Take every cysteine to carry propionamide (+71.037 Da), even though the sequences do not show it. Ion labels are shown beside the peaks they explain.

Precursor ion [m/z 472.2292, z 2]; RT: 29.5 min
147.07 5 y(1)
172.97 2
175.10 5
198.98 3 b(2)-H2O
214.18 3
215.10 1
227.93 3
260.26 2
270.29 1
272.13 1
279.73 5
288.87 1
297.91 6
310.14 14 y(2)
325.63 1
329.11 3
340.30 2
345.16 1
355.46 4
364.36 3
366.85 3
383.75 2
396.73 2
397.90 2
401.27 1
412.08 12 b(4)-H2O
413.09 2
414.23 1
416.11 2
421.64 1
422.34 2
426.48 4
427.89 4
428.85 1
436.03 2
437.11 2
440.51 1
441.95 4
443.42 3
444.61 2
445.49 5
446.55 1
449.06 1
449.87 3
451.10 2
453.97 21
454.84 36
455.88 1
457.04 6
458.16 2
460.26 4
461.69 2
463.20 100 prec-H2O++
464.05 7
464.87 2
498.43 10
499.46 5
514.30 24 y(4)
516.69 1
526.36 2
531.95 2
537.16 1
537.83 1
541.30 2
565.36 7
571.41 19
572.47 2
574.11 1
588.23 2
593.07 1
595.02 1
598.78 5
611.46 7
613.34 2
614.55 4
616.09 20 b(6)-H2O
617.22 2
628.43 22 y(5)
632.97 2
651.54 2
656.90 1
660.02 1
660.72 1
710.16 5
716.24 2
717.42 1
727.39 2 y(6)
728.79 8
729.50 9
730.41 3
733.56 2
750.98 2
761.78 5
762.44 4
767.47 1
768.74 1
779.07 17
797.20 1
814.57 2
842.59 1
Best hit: ESVNGFYK, almost certain
Mods: none
Calculated monoisotopic mass: 942.4447 Da
Explained intensity: 38%
Bonds covered: 5 of 7
Measured neutral mass: 942.444 Da

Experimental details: The material is from Eubacterium maltosivorans. Cells harvested at late exponential phase; in-stage-tip preparation with DTT reduction, acrylamide alkylation, on-tip trypsin digestion on C18 membranes; nanoLC-MS/MS on an LTQ-Orbitrap XL. Sample details: material: cells; time: late exponential phase. Cleaved with trypsin. Fragmentation technique: CID. The fragment scans are low resolution (about ±0.5 m/z).